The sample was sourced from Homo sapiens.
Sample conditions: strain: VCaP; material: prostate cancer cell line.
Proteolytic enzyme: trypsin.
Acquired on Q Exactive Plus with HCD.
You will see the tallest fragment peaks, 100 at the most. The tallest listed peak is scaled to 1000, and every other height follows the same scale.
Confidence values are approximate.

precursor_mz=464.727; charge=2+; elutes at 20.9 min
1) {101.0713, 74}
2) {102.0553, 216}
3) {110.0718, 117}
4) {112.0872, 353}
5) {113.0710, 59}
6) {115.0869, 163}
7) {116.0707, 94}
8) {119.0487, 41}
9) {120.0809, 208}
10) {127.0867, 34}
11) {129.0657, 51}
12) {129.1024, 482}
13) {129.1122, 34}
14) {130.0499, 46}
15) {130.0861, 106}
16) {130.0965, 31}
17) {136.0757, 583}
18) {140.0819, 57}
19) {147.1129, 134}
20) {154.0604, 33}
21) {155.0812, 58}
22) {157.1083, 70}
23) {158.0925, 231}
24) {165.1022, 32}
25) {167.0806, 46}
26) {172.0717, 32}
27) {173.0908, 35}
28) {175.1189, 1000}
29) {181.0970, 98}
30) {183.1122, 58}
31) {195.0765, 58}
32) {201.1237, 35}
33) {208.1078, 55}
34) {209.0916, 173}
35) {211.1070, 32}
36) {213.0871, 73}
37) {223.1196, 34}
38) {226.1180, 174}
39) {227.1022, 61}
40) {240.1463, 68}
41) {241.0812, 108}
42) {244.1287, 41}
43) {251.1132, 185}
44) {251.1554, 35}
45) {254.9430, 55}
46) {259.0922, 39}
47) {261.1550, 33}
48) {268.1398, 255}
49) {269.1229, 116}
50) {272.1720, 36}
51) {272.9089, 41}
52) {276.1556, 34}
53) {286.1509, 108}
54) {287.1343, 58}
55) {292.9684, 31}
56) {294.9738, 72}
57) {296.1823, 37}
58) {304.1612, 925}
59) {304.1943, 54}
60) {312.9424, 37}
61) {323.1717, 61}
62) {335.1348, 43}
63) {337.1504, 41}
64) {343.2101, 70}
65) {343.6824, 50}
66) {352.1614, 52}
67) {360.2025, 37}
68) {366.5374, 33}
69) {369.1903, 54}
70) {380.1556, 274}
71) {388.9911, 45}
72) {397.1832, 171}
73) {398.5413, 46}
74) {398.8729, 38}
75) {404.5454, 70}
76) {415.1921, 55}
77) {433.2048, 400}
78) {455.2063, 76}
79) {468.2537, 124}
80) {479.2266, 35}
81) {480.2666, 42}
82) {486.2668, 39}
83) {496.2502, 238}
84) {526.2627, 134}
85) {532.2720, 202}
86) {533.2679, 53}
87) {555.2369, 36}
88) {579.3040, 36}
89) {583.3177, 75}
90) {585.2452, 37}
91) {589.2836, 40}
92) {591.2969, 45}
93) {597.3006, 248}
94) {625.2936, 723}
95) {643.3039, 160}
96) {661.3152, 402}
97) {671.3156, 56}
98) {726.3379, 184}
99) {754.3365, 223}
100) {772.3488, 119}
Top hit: (-17.03)-QRDIEER (0.45) or (-17.03)-QRDLEER (0.45)
The sequence fits with Ile and with Leu.
Peak annotations (best match): 175.1189 = y1; 304.1612 = y2; 433.2048 = y3; 661.3152 = y5; 268.1398 = b2; 496.2502 = b4; 625.2936 = b5; 754.3365 = b6; 157.1083 = y1-18; 158.0925 = y1-17; 286.1509 = y2-18; 287.1343 = y2-17; 415.1921 = y3-18; 643.3039 = y5-18; 251.1132 = b2-17; 479.2266 = b4-17; 240.1463 = a2; 468.2537 = a4; 597.3006 = a5; 726.3379 = a6; 241.0812 = int(EE-18); 259.0922 = int(EE); 101.0713 = Q immonium; 102.0553 = E immonium; 112.0872 = R-17 immonium; 129.1122 = R immonium